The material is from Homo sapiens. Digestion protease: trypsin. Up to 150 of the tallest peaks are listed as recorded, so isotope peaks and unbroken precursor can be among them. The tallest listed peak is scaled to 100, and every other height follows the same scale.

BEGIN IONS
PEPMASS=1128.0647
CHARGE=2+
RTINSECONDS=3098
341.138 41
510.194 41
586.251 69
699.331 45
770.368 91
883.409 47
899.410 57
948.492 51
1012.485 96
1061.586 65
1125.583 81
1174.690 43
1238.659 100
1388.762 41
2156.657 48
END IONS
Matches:
  EWTEQETLLLLEALEM(ox)YK (prob. 90%)
Modifications: oxidation on M16
Molecular formula: C102H159N21O34S
Calculated monoisotopic mass: 2254.1079 Da
Mass error: +3.1 ppm
Intensity explained: 72%
Order not shown by the fragments: E1-L8, E15-K18
Peak labels:
| m/z | ion |
|---|---|
| 586.25 | y4 |
| 699.33 | y5 |
| 770.37 | y6 |
| 899.41 | y7 |
| 948.49 | y8-CH4SO |
| 1012.49 | y8 |
| 1061.59 | y9-CH4SO |
| 1125.58 | y9 |
| 1238.66 | y10 |